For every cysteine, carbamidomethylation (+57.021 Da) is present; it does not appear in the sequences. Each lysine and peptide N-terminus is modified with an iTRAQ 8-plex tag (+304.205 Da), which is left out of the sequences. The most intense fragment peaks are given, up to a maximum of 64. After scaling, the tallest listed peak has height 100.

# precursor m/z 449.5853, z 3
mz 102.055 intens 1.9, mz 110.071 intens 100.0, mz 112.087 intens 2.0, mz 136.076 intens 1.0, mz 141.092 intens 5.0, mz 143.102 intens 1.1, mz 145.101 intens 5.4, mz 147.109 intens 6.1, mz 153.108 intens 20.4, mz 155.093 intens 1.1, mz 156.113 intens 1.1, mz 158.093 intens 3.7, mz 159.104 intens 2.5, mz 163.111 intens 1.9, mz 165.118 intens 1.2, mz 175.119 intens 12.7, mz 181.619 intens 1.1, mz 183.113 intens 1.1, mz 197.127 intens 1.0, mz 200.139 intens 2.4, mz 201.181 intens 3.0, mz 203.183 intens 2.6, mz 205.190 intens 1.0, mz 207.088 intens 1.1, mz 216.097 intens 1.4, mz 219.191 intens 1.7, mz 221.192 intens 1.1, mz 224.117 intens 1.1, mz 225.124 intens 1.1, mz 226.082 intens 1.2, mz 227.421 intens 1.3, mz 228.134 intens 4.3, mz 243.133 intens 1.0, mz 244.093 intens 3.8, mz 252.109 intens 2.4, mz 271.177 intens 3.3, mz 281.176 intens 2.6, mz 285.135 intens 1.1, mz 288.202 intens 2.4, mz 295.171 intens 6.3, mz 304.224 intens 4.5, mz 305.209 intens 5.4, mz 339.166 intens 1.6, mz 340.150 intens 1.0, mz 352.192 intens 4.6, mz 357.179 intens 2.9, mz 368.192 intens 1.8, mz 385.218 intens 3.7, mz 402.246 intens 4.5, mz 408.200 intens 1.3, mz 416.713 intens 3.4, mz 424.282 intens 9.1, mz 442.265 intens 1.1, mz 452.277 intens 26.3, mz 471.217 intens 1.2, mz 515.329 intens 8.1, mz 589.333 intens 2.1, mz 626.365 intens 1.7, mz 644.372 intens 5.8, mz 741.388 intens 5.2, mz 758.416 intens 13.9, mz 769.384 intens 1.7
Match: FHNELNLR
Match confidence: 99%
PTMs: only the fixed ones
Calculated mass: 1345.7409 Da
Precursor error: -5.1 ppm
Precursor neutral mass: 1345.734 Da
Order taken from the database: none
Assigned peaks:
102.06  E immonium
110.07  H immonium
112.09  R-NH3 immonium
158.09  y1-NH3
175.12  y1
200.14  int(LN-CO)
216.10  int(NE-CO)
225.12  int(EL-H2O)
226.08  int(NE-H2O)
228.13  int(LN)
243.13  int(EL)
244.09  int(NE)
252.11  int(HN)
271.18  y2-NH3
288.20  y2
295.17  b2^2+
305.21  intact tag
339.17  int(NEL-H2O)
352.19  b3^2+
357.18  int(NEL)
385.22  y3-NH3
402.25  y3
408.20  b4-NH3^2+
416.71  b4^2+
424.28  a1
452.28  b1
471.22  int(NELN)
515.33  y4
589.33  b2
626.37  y5-H2O
644.37  y5
741.39  y6-NH3
758.42  y6

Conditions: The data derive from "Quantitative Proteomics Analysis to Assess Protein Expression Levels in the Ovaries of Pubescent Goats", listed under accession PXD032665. Sample from Capra hircus. Conditions of this sample: strain: Anhui white goat; material: ovary; itraq mix: prepubertal and pubertal ovaries. Protease: trypsin. Run on Q Exactive HF.